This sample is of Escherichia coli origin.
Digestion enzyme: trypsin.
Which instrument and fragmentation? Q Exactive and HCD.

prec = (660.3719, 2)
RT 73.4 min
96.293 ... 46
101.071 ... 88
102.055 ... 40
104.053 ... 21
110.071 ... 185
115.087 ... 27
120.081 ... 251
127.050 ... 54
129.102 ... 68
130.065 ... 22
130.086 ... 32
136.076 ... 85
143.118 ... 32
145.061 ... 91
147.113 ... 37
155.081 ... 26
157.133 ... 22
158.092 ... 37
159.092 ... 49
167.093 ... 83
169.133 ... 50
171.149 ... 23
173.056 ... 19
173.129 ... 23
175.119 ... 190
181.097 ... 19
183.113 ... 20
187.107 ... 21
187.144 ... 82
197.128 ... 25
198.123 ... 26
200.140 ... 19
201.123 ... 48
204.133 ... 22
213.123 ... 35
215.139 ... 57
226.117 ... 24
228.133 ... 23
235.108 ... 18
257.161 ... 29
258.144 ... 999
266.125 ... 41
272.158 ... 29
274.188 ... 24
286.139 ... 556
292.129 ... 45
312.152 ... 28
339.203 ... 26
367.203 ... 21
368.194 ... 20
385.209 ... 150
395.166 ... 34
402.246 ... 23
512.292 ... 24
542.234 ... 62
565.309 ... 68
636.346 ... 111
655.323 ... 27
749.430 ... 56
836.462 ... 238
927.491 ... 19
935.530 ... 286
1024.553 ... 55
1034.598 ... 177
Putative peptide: [+57.0215]-DLVVSLAYQVR [0.80]; or D[+57.0215]LVVSLAYQVR [0.10]
The doubt is over which residue is modified.
Protein: FKBP-type peptidyl-prolyl cis-trans isomerase SlyD (slyD, P0A9L1); Position in protein: 6-16; Organism: Escherichia coli; Precursor neutral mass: 1318.729 Da
Peaks accounted for (best match): 101.071 Imm-Q, 136.076 Imm-Y, 145.061 a1, 158.092 y1-17, 173.056 b1, 173.129 int SL-28, 175.119 y1, 183.113 int SL-18, 187.107 int VS, 200.140 int QV-28, 201.123 int SL, 228.133 int QV, 235.108 int AY, 257.161 y2-17, 258.144 a2, 272.158 int SLA, 274.188 y2, 286.139 b2, 292.129 int YQ, 385.209 b3, 402.246 y3, 565.309 y4, 636.346 y5, 749.430 y6, 836.462 y7, 935.530 y8, 1034.598 y9